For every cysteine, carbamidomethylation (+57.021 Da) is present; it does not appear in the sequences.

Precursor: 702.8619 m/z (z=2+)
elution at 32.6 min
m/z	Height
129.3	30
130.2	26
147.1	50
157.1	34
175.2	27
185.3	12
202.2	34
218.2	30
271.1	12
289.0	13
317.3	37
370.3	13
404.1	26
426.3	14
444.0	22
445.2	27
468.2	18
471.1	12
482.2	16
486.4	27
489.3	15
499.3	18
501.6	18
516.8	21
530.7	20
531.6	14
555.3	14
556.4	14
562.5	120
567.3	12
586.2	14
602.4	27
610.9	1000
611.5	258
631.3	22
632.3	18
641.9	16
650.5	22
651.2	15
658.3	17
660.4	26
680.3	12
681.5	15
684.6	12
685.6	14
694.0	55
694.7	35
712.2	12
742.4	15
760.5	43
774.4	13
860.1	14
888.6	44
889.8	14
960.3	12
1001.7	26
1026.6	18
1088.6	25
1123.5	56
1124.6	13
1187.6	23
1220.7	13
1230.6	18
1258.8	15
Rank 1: SNSDLKEWQVAK, 0.99
Modified residues: none
Bond coverage: 8 of 11
Explained peaks: y1-18 129.3, y1 147.1, b2 202.2, y2 218.2, y3 317.3, b4 404.1, y10^2 602.4, y5 631.3, y11-18^2 650.5, parent-18^2 694.0, y6 760.5, y7 888.6, y8 1001.7, b9 1088.6, b10 1187.6

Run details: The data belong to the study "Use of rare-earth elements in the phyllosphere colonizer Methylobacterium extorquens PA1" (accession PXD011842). The sample was obtained from Methylorubrum extorquens PA1. The sample: strain: PA1; material: bacterial cells. Protease: trypsin. Peptides were fragmented with HCD and the spectra were recorded on Orbitrap Fusion. Fragment masses are of low resolution, good to about 0.5 m/z.